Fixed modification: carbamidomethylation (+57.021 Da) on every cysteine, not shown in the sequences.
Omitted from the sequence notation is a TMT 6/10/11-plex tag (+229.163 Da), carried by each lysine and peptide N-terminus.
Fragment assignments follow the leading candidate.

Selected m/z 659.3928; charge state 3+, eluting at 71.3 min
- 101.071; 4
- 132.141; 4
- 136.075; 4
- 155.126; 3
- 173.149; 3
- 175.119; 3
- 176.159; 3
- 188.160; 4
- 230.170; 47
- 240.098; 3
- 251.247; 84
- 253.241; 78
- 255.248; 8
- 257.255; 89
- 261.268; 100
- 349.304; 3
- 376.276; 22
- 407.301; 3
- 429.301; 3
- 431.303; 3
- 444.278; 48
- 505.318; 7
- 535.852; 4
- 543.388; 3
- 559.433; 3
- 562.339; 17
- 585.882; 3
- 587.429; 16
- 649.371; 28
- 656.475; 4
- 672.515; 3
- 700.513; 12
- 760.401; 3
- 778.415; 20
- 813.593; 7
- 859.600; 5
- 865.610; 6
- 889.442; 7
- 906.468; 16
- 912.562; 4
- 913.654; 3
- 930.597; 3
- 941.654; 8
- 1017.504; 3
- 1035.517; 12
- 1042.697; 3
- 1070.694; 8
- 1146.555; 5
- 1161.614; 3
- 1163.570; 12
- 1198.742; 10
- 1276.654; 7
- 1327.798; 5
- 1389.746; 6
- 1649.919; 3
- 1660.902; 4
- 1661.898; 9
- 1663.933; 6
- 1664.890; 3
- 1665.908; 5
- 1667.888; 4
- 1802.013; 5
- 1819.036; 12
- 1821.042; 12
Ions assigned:
* 376.276 = y1 +K
* 505.318 = y2 +E
* 562.339 = y3 +G
* 649.371 = y4 +S
* 778.415 = y5 +E
* 906.468 = y6 +Q
* 1035.517 = y7 +E
* 1163.570 = y8 +Q
* 1276.654 = y9 +I
* 1389.746 = y10 +I
* 587.429 = b1 +K
* 700.513 = b2 +I
* 813.593 = b3 +I
* 407.301 = b3^2
* 941.654 = b4 +Q
* 1070.694 = b5 +E
* 535.852 = b5^2
* 1198.742 = b6 +Q
* 1327.798 = b7 +E
* 760.401 = y5-18
* 889.442 = y6-17
* 1017.504 = y7-18
* 1146.555 = y8-17
* 559.433 = a1
* 672.515 = a2
* 913.654 = a4
* 1042.697 = a5
* 101.071 = imm. Q
* 230.170 = tag ion
Top candidate: KIIQEQESGEK
Confidence: near certain
Mods: only the fixed ones | Mass error: +0.4 ppm | Matched intensity: 36% | Cleavages seen: 10 of 10 | Taxon: Mytilus galloprovincialis | Observed mass: 1975.157 Da | Order not fixed by the main ion series: none

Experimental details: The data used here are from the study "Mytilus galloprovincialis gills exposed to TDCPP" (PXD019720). The biological material was derived from Mytilus galloprovincialis. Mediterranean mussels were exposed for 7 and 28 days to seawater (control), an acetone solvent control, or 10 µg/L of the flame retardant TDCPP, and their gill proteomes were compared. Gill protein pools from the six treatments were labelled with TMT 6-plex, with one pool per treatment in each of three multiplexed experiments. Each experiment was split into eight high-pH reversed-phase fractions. The sample: run type: fraction series; material: gills; mixed conditions: control, solvent control (acetone) and TDCPP 10 µg/L at 7 and 28 days; extract: high pH reversed-phase peptide fraction; fraction: fraction 4. The sample was digested using trypsin. The spectra were recorded on LTQ Orbitrap Elite.